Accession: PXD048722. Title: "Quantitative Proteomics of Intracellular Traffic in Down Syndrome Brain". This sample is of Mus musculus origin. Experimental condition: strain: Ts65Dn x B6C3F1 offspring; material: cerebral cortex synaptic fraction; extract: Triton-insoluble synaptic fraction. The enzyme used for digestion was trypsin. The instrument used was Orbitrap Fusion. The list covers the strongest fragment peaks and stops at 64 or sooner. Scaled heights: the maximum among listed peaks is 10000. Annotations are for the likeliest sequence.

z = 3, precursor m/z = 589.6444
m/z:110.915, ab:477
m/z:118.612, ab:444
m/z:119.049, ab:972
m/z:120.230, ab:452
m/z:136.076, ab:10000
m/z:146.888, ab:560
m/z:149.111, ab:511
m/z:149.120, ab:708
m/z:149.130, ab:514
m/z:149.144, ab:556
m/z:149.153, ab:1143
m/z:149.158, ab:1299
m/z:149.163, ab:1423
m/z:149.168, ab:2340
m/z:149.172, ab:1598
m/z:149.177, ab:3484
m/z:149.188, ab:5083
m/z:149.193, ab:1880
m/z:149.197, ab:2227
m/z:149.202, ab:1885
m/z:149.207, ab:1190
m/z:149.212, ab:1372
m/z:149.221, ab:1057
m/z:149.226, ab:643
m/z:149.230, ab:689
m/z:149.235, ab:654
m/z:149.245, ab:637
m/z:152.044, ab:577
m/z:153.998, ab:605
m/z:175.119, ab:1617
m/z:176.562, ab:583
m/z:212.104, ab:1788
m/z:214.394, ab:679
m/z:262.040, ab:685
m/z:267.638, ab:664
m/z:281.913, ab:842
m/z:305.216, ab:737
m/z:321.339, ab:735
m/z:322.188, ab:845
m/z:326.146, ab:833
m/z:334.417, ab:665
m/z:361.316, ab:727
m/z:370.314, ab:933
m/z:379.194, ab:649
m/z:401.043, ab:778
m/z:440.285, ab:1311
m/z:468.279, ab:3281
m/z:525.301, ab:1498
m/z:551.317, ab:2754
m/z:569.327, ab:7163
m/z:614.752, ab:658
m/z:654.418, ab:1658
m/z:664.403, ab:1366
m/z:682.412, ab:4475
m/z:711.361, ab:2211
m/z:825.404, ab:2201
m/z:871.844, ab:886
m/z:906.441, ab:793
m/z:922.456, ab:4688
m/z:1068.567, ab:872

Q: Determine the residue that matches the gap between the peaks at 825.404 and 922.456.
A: Taking the difference yields 97.052, in agreement with proline (P), residue mass 97.053.

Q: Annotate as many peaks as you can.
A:
imm Y: 136.076
y1: 175.119
int PN: 212.104
intact tag: 305.216
y2: 322.188
int PNN: 326.146
a1: 440.285
b1: 468.279
b2-H2O: 551.317
b2: 569.327
a3: 654.418
b3-H2O: 664.403
b3: 682.412
y5: 711.361
y6: 825.404
y7: 922.456

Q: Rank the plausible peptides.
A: (+304.21)-YTLYPNNFQFR
Probability: 0.99

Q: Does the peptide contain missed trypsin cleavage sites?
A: No.

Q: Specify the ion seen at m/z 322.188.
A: m/z 322.188 is labelled y2, which refers to the last 2 residues (FR), charge 1+.